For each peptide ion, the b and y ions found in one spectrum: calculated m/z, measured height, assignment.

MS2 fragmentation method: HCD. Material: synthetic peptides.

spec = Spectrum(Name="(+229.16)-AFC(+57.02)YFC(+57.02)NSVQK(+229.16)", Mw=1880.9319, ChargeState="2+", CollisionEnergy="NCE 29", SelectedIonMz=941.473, productMz=np.array([301.207, 376.276, 448.276, 504.334, 603.403, 608.306, 690.435, 771.370, 804.478, 918.438, 964.508, 1078.469, 1111.577, 1192.512, 1274.640, 1279.544, 1378.612, 1434.671, 1506.671, 1581.739]), rel_int=np.array([91, 100, 67, 83, 28, 55, 32, 46, 34, 51, 63, 19, 53, 22, 30, 23, 36, 32, 27, 29]), ion=["b1", "y1", "b2", "y2", "y3", "b3", "y4", "b4", "y5", "b5", "y6", "b6", "y7", "b7", "y8", "b8", "b9", "y9", "b10", "y10"])

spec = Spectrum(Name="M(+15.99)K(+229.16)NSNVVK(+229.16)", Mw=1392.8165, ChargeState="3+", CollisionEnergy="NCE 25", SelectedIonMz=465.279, productMz=np.array([238.176, 253.154, 287.710, 310.175, 344.731, 353.691, 376.276, 410.713, 460.247, 475.344, 505.301, 509.781, 574.413, 619.344, 623.898, 688.456, 706.376, 775.488, 820.418, 889.530, 919.487]), rel_int=np.array([2, 2, 1, 13, 5, 12, 61, 20, 38, 100, 16, 2, 27, 8, 2, 14, 3, 4, 4, 1, 1]), ion=["y2 2+", "b2 2+", "y3 2+", "b3 2+", "y4 2+", "b4 2+", "y1", "b5 2+", "b6 2+", "y2", "b2", "b7 2+", "y3", "b3", "y7 2+", "y4", "b4", "y5", "b5", "y6", "b6"])

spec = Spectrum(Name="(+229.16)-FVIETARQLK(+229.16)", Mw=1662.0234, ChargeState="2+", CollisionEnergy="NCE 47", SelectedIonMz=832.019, productMz=np.array([376.276, 377.239, 476.307, 489.360, 589.391, 617.418, 718.434, 819.481, 844.557, 890.518, 945.604, 1046.620]), rel_int=np.array([35, 100, 77, 15, 30, 11, 28, 9, 4, 8, 5, 4]), ion=["y1", "b1", "b2", "y2", "b3", "y3", "b4", "b5", "y5", "b6", "y6", "b7"])